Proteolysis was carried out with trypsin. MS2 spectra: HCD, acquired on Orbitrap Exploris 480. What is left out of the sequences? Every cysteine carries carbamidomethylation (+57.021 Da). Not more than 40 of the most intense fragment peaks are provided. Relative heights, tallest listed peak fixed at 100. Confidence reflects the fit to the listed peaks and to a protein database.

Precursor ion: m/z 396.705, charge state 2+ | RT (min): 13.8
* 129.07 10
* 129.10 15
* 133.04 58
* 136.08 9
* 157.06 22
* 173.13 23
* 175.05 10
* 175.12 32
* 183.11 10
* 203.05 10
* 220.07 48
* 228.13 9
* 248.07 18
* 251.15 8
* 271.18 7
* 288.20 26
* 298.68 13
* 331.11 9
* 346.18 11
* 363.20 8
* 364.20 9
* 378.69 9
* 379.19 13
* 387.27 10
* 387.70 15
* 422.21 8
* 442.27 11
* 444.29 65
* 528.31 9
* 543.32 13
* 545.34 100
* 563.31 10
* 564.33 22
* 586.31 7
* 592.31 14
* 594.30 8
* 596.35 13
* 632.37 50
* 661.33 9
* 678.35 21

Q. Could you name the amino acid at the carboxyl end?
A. The residue is arginine (R).

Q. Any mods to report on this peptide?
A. No.

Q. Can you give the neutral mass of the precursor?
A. 791.395 Da, i.e. (m/z − 1.00728) × 2.

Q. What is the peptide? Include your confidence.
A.
  CSTGVLR (99%)

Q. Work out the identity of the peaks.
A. 545.34: y5 | 444.29: y4 | 133.04: a1 | 632.37: y6 | 220.07: a2 | 175.12: y1 | 288.20: y2 | 248.07: b2 | 387.70: parent-H2O++ | 387.27: y3 | 331.11: b3-H2O | 528.31: y5-NH3 | 271.18: y2-NH3

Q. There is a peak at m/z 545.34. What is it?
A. The peak at m/z 545.34 is assigned to y5, which represents the last 5 residues (TGVLR), charge 1+.

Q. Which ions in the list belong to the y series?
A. y1, y2, y3, y4, y5 and y6.